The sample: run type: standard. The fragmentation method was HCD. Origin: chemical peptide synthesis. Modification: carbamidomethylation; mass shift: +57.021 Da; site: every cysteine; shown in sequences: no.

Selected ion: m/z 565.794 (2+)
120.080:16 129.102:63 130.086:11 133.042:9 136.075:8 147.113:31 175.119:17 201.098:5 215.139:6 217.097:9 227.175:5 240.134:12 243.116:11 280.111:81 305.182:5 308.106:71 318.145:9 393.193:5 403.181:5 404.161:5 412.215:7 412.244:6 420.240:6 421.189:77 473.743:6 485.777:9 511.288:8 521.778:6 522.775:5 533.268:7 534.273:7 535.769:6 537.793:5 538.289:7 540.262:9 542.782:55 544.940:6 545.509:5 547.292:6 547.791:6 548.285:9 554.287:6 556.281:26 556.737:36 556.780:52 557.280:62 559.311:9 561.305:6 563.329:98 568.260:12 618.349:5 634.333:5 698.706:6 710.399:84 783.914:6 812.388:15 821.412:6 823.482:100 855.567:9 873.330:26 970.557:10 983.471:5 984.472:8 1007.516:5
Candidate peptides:
- CFLFPRYK	99%
Cleavages seen: 6 of 7
Precursor neutral mass: 1129.573 Da
Fragment matches:
120.080 16 immonium F
129.102 63 y1-H2O+
130.086 11 y1-NH3+
133.042 9 a1+
136.075 8 immonium Y
147.113 31 y1+
175.119 17 none
201.098 5 none
215.139 6 none
217.097 9 none
227.175 5 none
240.134 12 none
243.116 11 none
280.111 81 a2+
305.182 5 none
308.106 71 b2+
318.145 9 none
393.193 5 a3+
403.181 5 b3-H2O+
404.161 5 none
412.215 7 none
412.244 6 y6++
420.240 6 none
421.189 77 b3+
473.743 6 none
485.777 9 y7++
511.288 8 none
521.778 6 none
522.775 5 none
533.268 7 none
534.273 7 none
535.769 6 none
537.793 5 none
538.289 7 none
540.262 9 a4+
542.782 55 none
544.940 6 none
545.509 5 none
547.292 6 none
547.791 6 none
548.285 9 none
554.287 6 none
556.281 26 none
556.737 36 none
556.780 52 none
557.280 62 parent-NH3++
559.311 9 none
561.305 6 none
563.329 98 y4+
568.260 12 b4+
618.349 5 none
634.333 5 none
698.706 6 none
710.399 84 y5+
783.914 6 none
812.388 15 none
821.412 6 b6+
823.482 100 y6+
855.567 9 none
873.330 26 none
970.557 10 y7+
983.471 5 none
984.472 8 b7+
1007.516 5 none